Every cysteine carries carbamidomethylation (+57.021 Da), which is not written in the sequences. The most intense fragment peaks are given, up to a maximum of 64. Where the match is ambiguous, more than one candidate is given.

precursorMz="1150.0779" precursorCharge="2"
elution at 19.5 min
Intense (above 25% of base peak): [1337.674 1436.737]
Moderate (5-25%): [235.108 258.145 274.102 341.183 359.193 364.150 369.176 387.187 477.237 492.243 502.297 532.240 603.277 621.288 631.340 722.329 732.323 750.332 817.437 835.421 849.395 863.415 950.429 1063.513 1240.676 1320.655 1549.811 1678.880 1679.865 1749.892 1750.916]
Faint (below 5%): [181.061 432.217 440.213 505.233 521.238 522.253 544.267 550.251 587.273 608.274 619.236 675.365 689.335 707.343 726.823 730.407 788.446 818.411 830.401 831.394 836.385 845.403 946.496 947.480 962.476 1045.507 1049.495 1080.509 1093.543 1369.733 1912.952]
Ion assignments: y4 (502.297); y5 +E (631.340); y6 +V (730.407); y7 +S (817.437); y8 +E (946.496); y9 +F (1093.543); y11 +PF (1337.674); y12 +V (1436.737); y13 +I (1549.811); y14 +E (1678.880); y15 +A (1749.892); y16 +Y (1912.952); b3 +ESG (274.102); b4 +I (387.187); b5 +Y (550.251); b6 +A (621.288); b7 +E (750.332); b8 +I (863.415); b9 +V (962.476); y2-NH3 (258.145); y11-NH3 (1320.655); b4-H2O (369.176); b5-H2O (532.240); b6-H2O (603.277); b7-H2O (732.323); b8-H2O (845.403); a4 (359.193); a5 (522.253); a7 (722.329); a8 (835.421); int YA (235.108); int YAE (364.150); int PFFE (521.238); int PFFES (608.274); int PFFESV (707.343)
Call: ESGIYAEIVPFFESVENIQK
Certainty: 99%
Elemental formula: C106H159N23O34
Precursor mass error: -0.3 ppm
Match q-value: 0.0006
Protein match: GMP synthase [glutamine-hydrolyzing] (guaA, Q9ZKG4)
Precursor neutral mass: 2298.141 Da
Stretches of unproven order: E1-G3, P10-F11, N17-K20

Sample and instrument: Cleavage enzyme: trypsin.